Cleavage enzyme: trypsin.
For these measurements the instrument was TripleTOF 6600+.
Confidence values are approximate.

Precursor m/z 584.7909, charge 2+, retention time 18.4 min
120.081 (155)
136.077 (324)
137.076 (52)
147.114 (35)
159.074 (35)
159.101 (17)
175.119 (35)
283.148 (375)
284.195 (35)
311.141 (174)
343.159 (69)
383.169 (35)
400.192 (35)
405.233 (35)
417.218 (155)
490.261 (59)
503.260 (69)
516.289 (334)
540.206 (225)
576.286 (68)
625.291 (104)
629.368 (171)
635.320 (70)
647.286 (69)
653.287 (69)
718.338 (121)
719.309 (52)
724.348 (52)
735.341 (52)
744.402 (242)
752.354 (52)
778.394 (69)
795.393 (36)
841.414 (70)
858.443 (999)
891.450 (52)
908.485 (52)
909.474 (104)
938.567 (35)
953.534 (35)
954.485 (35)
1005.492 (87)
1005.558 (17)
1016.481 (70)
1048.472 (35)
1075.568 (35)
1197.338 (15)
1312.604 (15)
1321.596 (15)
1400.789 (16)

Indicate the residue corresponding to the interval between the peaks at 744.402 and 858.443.
The spacing of 114.041 matches asparagine (N), whose residue mass is 114.043.

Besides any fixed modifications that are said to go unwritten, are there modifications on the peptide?
No reportable modification.

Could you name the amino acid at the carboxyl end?
R = arginine.

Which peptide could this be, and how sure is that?
- YFNDIVNAGR: 99%

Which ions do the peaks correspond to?
858.443 (y8) | 283.148 (a2) | 516.289 (y5) | 136.077 (imm. Y) | 744.402 (y7) | 540.206 (b4) | 311.141 (b2) | 629.368 (y6) | 417.218 (y4) | 120.081 (imm. F) | 1005.492 (y9) | 841.414 (y8-17) | 343.159 (internal NDI) | 503.260 (y9^2) | 653.287 (b5) | 576.286 (p-17^2) | 735.341 (b6-17) | 752.354 (b6) | 175.119 (y1) | 400.192 (y4-17)

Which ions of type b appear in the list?
b2, b4, b5 and b6.

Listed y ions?
y1, y4, y5, y6, y7, y8 and y9.